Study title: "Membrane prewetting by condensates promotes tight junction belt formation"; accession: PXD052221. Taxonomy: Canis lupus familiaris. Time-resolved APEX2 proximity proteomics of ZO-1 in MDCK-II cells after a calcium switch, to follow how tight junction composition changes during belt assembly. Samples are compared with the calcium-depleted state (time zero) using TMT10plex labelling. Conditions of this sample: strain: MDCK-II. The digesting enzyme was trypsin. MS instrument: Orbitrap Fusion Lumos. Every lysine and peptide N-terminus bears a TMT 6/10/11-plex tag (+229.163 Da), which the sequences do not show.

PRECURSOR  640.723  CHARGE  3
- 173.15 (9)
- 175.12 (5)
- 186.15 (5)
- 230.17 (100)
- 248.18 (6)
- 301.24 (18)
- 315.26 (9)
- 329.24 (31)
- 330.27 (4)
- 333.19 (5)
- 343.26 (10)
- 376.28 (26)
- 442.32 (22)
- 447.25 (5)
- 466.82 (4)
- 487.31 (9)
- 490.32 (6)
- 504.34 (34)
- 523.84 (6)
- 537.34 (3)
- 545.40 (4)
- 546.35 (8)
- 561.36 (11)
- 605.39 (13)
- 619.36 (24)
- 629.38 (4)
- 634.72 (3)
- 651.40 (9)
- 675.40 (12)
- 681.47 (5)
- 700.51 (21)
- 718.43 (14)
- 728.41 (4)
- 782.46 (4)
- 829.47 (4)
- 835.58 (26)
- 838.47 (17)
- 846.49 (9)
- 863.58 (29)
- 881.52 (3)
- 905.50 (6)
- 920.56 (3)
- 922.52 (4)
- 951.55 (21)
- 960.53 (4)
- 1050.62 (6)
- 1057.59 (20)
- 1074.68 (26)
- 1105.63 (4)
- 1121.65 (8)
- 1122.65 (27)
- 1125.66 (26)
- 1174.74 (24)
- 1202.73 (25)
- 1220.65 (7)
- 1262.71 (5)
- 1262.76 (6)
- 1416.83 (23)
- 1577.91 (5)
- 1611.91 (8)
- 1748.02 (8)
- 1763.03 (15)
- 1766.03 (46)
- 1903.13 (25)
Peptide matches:
1. IKYPNQVDQK (99%)
Mods: only the fixed ones
Calculated monoisotopic mass: 1919.1449 Da
Share of listed intensity explained: 52%
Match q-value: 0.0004
Protein: Tubulin-specific chaperone E (TBCE, A0A8C0MKZ7)
Residues: 468-477
Organism: Canis lupus
Measured neutral mass: 1919.147 Da
Residues whose order the peaks leave open: none
Fragment annotation:
  230.17 whole tag
  315.26 a1
  343.26 b1
  376.28 y1
  487.31 y2-NH3
  504.34 y2
  619.36 y3
  634.72 precursor-H2O+++
  651.40 b7++
  700.51 b2
  718.43 y4
  829.47 y5-NH3
  835.58 a3
  846.49 y5
  863.58 b3
  960.53 y6
  1057.59 y7
  1074.68 b5
  1174.74 a6
  1202.73 b6
  1220.65 y8
  1416.83 b8
  1577.91 y9